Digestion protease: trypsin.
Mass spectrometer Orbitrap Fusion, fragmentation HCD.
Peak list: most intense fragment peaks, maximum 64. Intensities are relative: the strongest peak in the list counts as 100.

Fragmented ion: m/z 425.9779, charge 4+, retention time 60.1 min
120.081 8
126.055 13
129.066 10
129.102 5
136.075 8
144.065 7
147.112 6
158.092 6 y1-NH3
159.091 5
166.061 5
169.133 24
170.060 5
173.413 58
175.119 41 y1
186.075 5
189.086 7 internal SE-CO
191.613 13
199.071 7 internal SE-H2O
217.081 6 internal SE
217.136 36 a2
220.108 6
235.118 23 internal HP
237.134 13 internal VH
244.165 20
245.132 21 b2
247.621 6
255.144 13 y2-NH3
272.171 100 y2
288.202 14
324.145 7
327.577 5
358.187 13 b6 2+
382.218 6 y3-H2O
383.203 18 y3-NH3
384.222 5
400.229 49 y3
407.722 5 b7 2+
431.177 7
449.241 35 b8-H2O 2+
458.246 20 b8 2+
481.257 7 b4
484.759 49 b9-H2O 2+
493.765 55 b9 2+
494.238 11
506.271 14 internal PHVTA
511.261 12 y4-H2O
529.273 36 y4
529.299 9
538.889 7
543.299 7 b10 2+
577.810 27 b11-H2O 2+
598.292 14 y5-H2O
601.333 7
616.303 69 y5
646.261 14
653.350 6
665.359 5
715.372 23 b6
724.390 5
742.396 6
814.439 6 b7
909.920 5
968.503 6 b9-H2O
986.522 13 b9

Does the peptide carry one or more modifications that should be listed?
No, none.

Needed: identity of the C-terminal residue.
Arginine (R)

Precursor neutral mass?
It is 1699.882 Da, since (m/z − 1.00728) × 4 gives that value.

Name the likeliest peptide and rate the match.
{"IMVHPHVTAVSEQPR": "99%"}

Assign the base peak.
The peak at m/z 272.171 is the ion y2, which here means the last 2 residues (PR), charge 1+.

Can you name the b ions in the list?
b2, b4, b6, b7, b8, b9 and b10.

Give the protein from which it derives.
Msx2-interacting protein (SPEN, Q96T58), residues 3197 to 3211.